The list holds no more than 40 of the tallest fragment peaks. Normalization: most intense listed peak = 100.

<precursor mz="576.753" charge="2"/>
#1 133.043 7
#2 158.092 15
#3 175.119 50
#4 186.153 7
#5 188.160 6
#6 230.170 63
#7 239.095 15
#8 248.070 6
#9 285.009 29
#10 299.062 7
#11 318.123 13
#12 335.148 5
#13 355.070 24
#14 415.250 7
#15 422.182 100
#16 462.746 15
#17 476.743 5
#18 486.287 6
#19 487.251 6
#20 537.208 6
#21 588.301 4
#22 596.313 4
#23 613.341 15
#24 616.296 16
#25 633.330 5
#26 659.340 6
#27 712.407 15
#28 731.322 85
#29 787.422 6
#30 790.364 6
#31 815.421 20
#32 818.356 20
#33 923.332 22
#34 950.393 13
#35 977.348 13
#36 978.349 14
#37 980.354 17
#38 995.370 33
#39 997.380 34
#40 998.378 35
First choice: [TMT6plex]-PC[Carbamidomethyl]EDSC[Carbamidomethyl]R
Confidence: confident
Mods: a TMT 6/10/11-plex tag on the N-terminus, carbamidomethylation on C2 and carbamidomethylation on C6
Molecular formula: C41[13C]4H74N13[15N]O17S2
Calculated monoisotopic mass: 1151.4902 Da
Share of listed intensity explained: 52%
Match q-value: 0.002
Taxon: Homo sapiens
Measured neutral mass: 1151.491 Da
Annotation:
y1+ +R	175.119
y2+ +C[Carbamidomethyl]	335.148
y3+ +S	422.182
y4+ +D	537.208
b2+ +[TMT6plex]-PC[Carbamidomethyl]	487.251
b3+ +E	616.296
b4+ +D	731.322
b5+ +S	818.356
y1-NH3+	158.092
y2-NH3+	318.123
a3+	588.301
a5+	790.364
int SC[Carbamidomethyl]	248.070
imm. C(cam)	133.043
cleaved tag	230.170

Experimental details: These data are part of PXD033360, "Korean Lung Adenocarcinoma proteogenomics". The sample derives from Homo sapiens. Sample conditions: material: lung tissue; clinical group: never-smoker lung adenocarcinoma without EGFR or ALK alteration; extract: tryptic peptides, high-pH reversed-phase fraction, global proteome; fraction: 5. The digesting enzyme was trypsin. Setup: Q Exactive, HCD.